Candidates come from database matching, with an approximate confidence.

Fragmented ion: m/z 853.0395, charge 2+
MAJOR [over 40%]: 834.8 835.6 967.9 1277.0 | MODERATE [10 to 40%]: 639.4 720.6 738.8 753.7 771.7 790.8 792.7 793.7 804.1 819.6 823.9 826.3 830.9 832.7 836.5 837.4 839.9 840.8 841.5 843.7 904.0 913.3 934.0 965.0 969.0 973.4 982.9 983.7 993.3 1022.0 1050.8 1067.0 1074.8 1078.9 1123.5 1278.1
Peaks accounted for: 967.9 y9, 1067.0 y10 +V, 1277.0 y12 +PL, 738.8 b7, 835.6 b8 +P, 720.6 b7-H2O, 639.4 y12²⁺ or b6, 836.5 b8 iso1, 969.0 y9 iso1, 1278.1 y12 iso1
Match: ITTLPLVPPIVVALMK (confidence 90%)
Chemical formula: C82H145N17O19S; Calculated mass: 1704.0623 Da; Explained intensity: 41%; Bonds covered: 4 of 15; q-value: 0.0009; Precursor neutral mass: 1704.064 Da; Order taken from the database: I1-L4, P5-L6, P9-K16

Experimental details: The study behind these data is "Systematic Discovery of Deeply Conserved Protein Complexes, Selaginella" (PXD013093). In terms of species, the sample is from Selaginella moellendorffii. Experimental condition: run type: fraction series; material: green tissue; extract: native protein extract, size exclusion chromatography; fraction: SEC fraction 23. The enzyme used for digestion was trypsin. The measurements were made on Orbitrap Fusion Lumos. The fragment scans are low resolution (about ±0.5 m/z).